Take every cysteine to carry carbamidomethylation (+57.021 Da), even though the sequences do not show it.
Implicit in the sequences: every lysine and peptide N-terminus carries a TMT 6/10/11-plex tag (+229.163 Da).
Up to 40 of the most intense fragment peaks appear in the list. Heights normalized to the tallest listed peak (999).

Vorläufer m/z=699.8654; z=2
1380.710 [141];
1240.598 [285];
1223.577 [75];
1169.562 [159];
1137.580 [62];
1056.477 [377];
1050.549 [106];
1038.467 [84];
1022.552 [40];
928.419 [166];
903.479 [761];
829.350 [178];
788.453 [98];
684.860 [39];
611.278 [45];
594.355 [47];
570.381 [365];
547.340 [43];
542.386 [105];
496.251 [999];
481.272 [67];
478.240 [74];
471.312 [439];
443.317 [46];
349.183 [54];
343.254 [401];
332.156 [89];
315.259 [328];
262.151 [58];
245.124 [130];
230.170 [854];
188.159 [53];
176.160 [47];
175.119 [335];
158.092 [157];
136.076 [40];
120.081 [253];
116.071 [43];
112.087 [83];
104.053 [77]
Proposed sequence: IQVMSDFSSR [99%]
Elemental formula: C57[13C]4H100N15[15N]O19S
Monoisotopic mass: 1397.7176 Da
Precursor mass error: -1.0 ppm
Matched intensity: 87%
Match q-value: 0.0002
Order taken from the database: M4-S5
Ions assigned: 104.053 [M immonium] | 112.087 [R-NH3 immonium] | 120.081 [F immonium] | 158.092 [y1-NH3] | 175.119 [y1] | 230.170 [intact tag] | 245.124 [y2-NH3] | 262.151 [y2] | 315.259 [a1] | 332.156 [y3-NH3] | 343.254 [b1] | 349.183 [y3] | 443.317 [a2] | 471.312 [b2] | 478.240 [y4-H2O] | 496.251 [y4] | 542.386 [a3] | 570.381 [b3] | 611.278 [y5] | 788.453 [b5] | 829.350 [y7] | 903.479 [b6] | 928.419 [y8] | 1022.552 [a7] | 1038.467 [y9-H2O] | 1050.549 [b7] | 1056.477 [y9] | 1137.580 [b8]

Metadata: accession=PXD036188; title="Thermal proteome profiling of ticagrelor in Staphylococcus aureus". The biological source of the sample is Staphylococcus aureus. The proteins had been digested by trypsin. Measurements were performed with Q Exactive as the instrument.